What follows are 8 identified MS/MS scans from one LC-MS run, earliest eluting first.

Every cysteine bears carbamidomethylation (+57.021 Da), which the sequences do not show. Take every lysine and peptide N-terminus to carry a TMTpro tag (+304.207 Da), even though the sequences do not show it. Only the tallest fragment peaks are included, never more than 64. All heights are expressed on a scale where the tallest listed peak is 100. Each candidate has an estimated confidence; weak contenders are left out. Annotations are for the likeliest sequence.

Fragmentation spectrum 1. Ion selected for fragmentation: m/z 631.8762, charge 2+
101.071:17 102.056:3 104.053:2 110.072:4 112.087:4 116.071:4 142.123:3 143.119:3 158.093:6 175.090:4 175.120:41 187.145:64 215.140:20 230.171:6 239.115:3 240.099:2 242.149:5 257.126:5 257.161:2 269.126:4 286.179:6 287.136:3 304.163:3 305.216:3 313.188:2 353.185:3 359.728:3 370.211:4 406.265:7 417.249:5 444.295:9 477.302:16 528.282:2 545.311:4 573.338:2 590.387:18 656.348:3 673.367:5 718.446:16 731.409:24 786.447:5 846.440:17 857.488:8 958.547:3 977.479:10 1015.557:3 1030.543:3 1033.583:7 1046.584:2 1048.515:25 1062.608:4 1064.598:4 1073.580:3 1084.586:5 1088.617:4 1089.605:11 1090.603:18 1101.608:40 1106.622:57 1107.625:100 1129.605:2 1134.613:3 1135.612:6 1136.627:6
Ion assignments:
101.071,imm(Q)
102.056,imm(E)
112.087,imm(R-17)
158.093,y1-17
175.120,y1
287.136,y2-17
304.163,y2
305.216,tag ion
313.188,int. ALQ
370.211,int. LQQ
406.265,b1
417.249,y3
477.302,b2
528.282,y4-17
545.311,y4
590.387,b3
673.367,y5
718.446,b4
786.447,y6
857.488,y7
Proposed peptide: TALQQLER, probability 99%
Calculated monoisotopic mass: 1261.7315 Da

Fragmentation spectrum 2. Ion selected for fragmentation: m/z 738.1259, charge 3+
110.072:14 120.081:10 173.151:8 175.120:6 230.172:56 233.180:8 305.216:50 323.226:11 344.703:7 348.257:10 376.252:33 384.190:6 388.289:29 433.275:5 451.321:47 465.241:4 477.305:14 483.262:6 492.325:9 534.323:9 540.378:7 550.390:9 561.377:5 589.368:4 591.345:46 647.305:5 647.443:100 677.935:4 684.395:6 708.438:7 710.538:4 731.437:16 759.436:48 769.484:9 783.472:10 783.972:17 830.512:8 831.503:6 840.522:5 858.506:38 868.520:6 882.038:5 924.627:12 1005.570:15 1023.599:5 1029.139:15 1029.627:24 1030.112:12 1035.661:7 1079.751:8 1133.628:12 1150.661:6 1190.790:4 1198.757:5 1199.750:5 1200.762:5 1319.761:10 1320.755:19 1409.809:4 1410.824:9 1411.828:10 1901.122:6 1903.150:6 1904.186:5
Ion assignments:
120.081,imm(F)
305.216,tag ion
348.257,a1
376.252,b1
451.321,y1
477.305,b2
534.323,b3
540.378,y4^2
550.390,y2
591.345,b4
647.443,y3
677.935,y6^2
708.438,int. FQK
731.437,a6
759.436,b6
783.472,b10^2
783.972,b10^2 13C
830.512,a7
858.506,b7
1005.570,b8
1079.751,y4
1133.628,b9
1190.790,y5-17
Proposed peptide: ATGGPAVFQKPVK, probability 99%
Calculated monoisotopic mass: 2211.3561 Da

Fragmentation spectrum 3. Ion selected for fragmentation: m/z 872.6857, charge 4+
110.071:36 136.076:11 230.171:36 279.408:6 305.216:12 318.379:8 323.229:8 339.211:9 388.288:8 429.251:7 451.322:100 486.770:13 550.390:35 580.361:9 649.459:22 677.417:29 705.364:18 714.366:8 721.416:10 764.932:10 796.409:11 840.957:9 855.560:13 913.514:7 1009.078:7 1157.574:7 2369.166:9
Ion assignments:
110.071,imm(H)
136.076,imm(Y)
305.216,tag ion
339.211,y3^2
451.322,y1
486.770,b6^2
580.361,y2
677.417,y3
705.364,b10-18^2
714.366,b10^2
721.416,b4
Proposed peptide: VGPYHNPQETYHYYQLPVCCPEK, probability 90%
Calculated monoisotopic mass: 3486.6986 Da

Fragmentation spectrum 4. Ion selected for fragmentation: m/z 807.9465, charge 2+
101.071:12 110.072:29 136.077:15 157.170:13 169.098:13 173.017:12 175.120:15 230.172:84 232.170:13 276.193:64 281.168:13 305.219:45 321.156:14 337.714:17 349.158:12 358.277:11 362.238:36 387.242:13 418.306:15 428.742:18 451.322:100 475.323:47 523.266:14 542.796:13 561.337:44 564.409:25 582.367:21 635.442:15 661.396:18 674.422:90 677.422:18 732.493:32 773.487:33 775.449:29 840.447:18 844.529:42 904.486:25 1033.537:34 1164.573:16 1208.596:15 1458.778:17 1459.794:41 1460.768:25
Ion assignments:
305.219,tag ion
362.238,b1
451.322,y1
475.323,b2
582.367,y2
661.396,b3
775.449,b4
840.447,y4
904.486,b5
1033.537,b6
1164.573,b7
Proposed peptide: GLWNEEMK, probability 99%
Calculated monoisotopic mass: 1613.8733 Da

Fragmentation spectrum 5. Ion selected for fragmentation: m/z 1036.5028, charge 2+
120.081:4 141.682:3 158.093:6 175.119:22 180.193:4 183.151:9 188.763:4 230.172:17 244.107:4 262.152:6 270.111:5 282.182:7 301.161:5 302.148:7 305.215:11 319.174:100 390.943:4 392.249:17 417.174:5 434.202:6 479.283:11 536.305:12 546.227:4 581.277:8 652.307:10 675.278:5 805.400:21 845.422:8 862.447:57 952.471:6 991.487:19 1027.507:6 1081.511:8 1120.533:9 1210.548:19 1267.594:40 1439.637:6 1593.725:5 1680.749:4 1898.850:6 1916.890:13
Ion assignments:
120.081,imm(F)
158.093,y1-17
175.119,y1
262.152,y2
270.111,int. PGD
282.182,int. PIA
301.161,y3-18
302.148,y3-17
305.215,tag ion
319.174,y3
392.249,b1
417.174,y4-17
434.202,y4
479.283,b2
536.305,b3
581.277,y5
652.307,y6
805.400,b6
845.422,y8-17
862.447,y8
952.471,b7
991.487,y9
1027.507,precursor-18^2
1081.511,b8
1120.533,y10
1210.548,b9
1267.594,y11
1439.637,y13
1593.725,y15
1680.749,y16
Proposed peptide: SSGPGDFEEPIAFDGSR, probability 99%
Calculated monoisotopic mass: 2070.9819 Da

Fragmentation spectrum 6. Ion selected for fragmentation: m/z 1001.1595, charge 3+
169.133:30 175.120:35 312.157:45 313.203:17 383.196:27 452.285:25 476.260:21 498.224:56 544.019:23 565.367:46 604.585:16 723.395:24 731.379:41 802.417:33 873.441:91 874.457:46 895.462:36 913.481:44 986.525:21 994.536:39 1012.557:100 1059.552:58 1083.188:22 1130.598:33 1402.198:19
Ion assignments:
175.120,y1
312.157,int. PVD
383.196,int. PVDA
452.285,b1
498.224,int. PVDAD
565.367,b2
731.379,y7
802.417,y8
873.441,y9
895.462,b5-18
913.481,b5
994.536,b6-18
1012.557,b6
1059.552,y11
1130.598,y12
Proposed peptide: FICTSVPVDADMCAASVAAGGAEELR, probability 90%
Calculated monoisotopic mass: 3000.4316 Da

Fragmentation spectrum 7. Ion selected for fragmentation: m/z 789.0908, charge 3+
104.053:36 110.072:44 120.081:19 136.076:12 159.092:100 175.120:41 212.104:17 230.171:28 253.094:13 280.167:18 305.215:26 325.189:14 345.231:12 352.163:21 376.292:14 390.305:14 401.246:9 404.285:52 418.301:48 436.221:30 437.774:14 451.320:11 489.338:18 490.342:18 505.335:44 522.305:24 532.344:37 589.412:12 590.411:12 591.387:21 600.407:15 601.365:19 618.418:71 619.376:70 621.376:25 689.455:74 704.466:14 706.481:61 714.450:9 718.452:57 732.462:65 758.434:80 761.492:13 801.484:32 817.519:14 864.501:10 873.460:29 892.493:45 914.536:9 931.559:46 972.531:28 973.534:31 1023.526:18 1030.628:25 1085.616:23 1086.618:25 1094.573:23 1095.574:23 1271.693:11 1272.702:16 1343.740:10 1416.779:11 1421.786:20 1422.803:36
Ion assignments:
104.053,imm(M)
110.072,imm(H)
136.076,imm(Y)
159.092,imm(W)
175.120,y1
253.094,int. DH
305.215,tag ion
352.163,int. VDH
390.305,a1
418.301,b1
522.305,y4
532.344,b2
591.387,a3
601.365,b3-18
619.376,b3
621.376,y5
704.466,a4
714.450,b4-18
732.462,b4
758.434,y6
864.501,a5
873.460,y7
892.493,b5
972.531,y8
973.534,y8 13C
1023.526,b6
1085.616,y9
1086.618,y9 13C
1094.573,b7
1095.574,b7 13C
1271.693,y10
1272.702,y10 13C
Proposed peptide: LNSLCMAWLVDHVYAIR, probability 99%
Calculated monoisotopic mass: 2364.2407 Da

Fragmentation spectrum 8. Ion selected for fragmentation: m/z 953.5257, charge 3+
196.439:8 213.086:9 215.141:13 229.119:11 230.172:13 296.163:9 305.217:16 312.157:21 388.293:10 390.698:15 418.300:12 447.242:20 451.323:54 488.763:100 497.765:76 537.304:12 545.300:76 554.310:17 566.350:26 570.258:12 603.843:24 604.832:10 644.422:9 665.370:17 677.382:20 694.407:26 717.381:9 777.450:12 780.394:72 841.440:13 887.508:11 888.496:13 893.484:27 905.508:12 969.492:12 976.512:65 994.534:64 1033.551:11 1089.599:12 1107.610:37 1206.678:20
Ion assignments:
215.141,int. IT
229.119,int. DI
305.217,tag ion
451.323,y1
537.304,b2
566.350,y2
665.370,b3
677.382,y3-17
694.407,y3
777.450,y4-64
780.394,b4
841.440,y4
893.484,b5
905.508,y5-64
969.492,y5
976.512,b6-18
994.534,b6
1089.599,b7-18
1107.610,b7
1206.678,b8
Proposed peptide: TMQDITLVVETLLQQM[+15.9949]QDK, probability 99%
Calculated monoisotopic mass: 2857.5426 Da

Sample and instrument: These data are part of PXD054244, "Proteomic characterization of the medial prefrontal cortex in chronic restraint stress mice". In terms of species, the sample is from Mus musculus. Sample details: material: medial prefrontal cortex. Digestion protease: trypsin. Mass spectrometer used: Orbitrap Fusion Lumos.